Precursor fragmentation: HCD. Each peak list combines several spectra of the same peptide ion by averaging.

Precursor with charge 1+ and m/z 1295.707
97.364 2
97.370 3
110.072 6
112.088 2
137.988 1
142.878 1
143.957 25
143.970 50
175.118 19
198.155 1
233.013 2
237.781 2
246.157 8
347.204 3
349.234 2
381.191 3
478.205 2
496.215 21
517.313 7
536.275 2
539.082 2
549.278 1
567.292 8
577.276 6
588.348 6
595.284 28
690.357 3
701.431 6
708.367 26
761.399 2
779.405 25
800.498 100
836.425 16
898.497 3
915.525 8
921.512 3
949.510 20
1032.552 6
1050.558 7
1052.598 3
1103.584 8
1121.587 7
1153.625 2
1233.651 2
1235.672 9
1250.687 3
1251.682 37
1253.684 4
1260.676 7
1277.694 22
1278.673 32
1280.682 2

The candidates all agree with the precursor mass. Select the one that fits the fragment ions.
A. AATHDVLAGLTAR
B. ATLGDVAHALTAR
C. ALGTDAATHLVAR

Choose A, AATHDVLAGLTAR. Matches (b and y ions) = 18 for A, 7 for B and 4 for C.

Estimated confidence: confident, 99%
Ions assigned: 110.07 = immonium H, 112.09 = immonium R-NH3, 175.12 = y1, 246.16 = y2, 347.20 = y3, 381.19 = b4, 496.22 = b5, 517.31 = y5, 567.29 = a6, 577.28 = b6-H2O, 588.35 = y6, 595.28 = b6, 690.36 = b7-H2O, 701.43 = y7, 708.37 = b7, 761.40 = b8-H2O, 779.41 = b8, 800.50 = y8, 836.43 = b9, 898.50 = y9-NH3, 915.53 = y9, 921.51 = a10, 949.51 = b10, 1032.55 = b11-H2O, 1050.56 = b11, 1103.58 = b12-H2O, 1121.59 = b12, 1153.63 = y11, 1277.69 = prec-H2O, 1278.67 = prec-NH3